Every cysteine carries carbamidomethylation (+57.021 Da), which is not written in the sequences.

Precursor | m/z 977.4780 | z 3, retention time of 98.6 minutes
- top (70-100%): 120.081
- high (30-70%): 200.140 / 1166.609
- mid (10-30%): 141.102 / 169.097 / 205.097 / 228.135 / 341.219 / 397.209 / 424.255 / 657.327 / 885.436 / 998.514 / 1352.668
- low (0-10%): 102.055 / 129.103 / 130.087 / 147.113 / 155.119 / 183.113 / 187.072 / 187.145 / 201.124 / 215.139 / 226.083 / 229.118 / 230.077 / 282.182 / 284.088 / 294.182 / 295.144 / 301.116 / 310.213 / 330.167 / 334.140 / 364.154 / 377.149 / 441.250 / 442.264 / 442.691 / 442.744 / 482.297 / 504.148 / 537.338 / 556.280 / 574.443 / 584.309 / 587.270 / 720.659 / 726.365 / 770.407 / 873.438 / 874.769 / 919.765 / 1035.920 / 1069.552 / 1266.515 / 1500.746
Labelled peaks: imm F 120.081; y10 1166.609; a2 200.140; b2 228.135; internal PA 169.097; internal PALD 397.209; b3 341.219; internal FG 205.097; internal PA-CO 141.102; y7 885.436; b4-H2O 424.255; y8 998.514; y5 657.327; y12 1352.668; internal LT 215.139; y1 147.113; internal PAL 282.182; y4 556.280; y2 294.182; imm E 102.055; y6 770.407; y1-H2O 129.103; y9 1069.552; y3 441.250; b4 442.264; internal DN 230.077; internal LT-CO 187.145; b5-H2O 537.338; internal FGE 334.140; internal EG 187.072; internal FF 295.144; internal LD 229.118; internal DLT 330.167; y1-NH3 130.087; internal NEG 301.116; internal LD-CO 201.124
Assignment: NLLTLENEGADNFFGEPALDLTDFFK
Match confidence: 99%
Next best: -
Formula: C134H196N30O44
Error: +3.4 ppm
Explained intensity: 89%
Bond coverage: 14 of 25

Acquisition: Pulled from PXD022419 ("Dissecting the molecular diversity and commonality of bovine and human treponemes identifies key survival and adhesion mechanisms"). Experimental condition: organism: Treponema sp. T19; material: cell pellet. Proteolytic enzyme: trypsin. Mass spectrometer used: Q Exactive.